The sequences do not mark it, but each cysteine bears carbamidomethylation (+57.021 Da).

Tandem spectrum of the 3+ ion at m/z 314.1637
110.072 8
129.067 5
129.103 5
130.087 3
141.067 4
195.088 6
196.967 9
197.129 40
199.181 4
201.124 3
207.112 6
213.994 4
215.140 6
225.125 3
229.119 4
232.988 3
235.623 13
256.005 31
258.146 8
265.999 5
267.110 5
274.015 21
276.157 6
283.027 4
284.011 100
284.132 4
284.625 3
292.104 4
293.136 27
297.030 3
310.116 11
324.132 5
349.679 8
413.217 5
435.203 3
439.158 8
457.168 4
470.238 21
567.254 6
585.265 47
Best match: ELIDGHEK 0.99
Modifications: none
Monoisotopic mass: 939.4662 Da
Intensity explained: 43%
Backbone bonds with an ion: 5 of 7
Source protein: Pleckstrin homology domain-containing family G member 5 (PLEKHG5, O94827)
Species: Homo sapiens
Precursor neutral mass: 939.469 Da
Labelled peaks:
276.157	y_2
413.217	y_3
207.112	y_3++
470.238	y_4
235.623	y_4++
585.265	y_5
293.136	y_5++
349.679	y_6++
129.103	y_1-H2O
130.087	y_1-NH3
258.146	y_2-H2O
567.254	y_5-H2O
284.132	y_5-H2O++
284.625	y_5-NH3++
225.125	b_2-H2O
215.140	a_2
310.116	int DGH
324.132	int GHE
439.158	int DGHE
110.072	immonium H

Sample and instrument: The sample was obtained from Homo sapiens. Peptides were produced with trypsin as the protease. Fragmentation mode: HCD.